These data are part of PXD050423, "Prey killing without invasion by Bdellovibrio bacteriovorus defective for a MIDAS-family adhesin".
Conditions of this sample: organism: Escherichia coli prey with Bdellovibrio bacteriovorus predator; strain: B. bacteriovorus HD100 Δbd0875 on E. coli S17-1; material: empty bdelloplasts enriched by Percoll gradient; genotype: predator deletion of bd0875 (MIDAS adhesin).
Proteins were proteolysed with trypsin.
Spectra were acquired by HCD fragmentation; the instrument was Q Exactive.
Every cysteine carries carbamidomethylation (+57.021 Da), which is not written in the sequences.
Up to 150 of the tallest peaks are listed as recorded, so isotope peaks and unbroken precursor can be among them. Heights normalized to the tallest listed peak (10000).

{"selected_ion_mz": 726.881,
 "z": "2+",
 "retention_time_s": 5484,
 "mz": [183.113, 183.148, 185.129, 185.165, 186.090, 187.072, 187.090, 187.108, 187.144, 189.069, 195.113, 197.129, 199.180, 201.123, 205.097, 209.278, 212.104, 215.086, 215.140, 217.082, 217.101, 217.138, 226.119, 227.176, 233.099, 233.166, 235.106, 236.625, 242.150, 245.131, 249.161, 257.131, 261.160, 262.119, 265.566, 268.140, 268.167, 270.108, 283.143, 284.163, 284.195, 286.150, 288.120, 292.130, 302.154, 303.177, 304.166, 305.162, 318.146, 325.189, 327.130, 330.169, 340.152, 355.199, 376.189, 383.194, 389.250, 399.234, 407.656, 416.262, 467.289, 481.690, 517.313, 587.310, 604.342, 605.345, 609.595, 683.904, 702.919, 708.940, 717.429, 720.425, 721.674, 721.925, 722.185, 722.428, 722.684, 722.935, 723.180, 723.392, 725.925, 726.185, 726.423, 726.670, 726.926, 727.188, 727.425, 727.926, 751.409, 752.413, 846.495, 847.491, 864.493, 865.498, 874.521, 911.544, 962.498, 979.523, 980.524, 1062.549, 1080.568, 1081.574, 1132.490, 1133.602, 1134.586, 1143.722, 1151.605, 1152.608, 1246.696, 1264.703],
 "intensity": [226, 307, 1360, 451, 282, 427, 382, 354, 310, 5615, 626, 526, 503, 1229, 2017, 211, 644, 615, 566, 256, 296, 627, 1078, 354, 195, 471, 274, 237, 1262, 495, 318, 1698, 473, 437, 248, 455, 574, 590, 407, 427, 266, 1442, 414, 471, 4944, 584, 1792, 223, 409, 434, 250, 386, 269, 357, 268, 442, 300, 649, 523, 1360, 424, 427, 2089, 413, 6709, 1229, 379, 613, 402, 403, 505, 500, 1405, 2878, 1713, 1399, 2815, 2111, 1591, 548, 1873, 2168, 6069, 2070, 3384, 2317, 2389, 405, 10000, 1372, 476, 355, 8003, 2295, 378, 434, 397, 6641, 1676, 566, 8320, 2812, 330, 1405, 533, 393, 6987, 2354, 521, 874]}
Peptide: GMLATDLFSTLQR
Certainty: secure, 99%
Other contenders: none found
PTMs: none
Calculated monoisotopic mass: 1451.7442 Da
Share of listed intensity explained: 58%
Cleavages seen: 10 of 12
Measured neutral mass: 1451.747 Da
Annotation:
y6+	751.41
y9+	1080.57
y7+	864.49
y10+	1151.61
y5+	604.34
y8+	979.52
b2+	189.07
b3+	302.15
y9+ isotope	1081.57
y10+ isotope	1152.61
y7+ isotope	865.50
y4+	517.31
y8+ isotope	980.52
y2-NH3+	286.15
y10-H2O+	1133.60
y6+ isotope	752.41
internal LA	185.13
y3+	416.26
internal LQ	242.15
y5+ isotope	605.35
y3-NH3+	399.23
internal ML-CO	217.14
internal ATD-H2O	270.11
y2+	303.18
y9-H2O+	1062.55
internal TL	215.14
y10-NH3+	1134.59
internal TL-H2O	197.13
internal ML	245.13
internal LF	261.16
internal LF-CO	233.17
internal ATD	288.12
y5-NH3+	587.31
y8-NH3+	962.50
internal TL-CO	187.14
internal FS	235.11
internal DLF	376.19
internal TD	217.08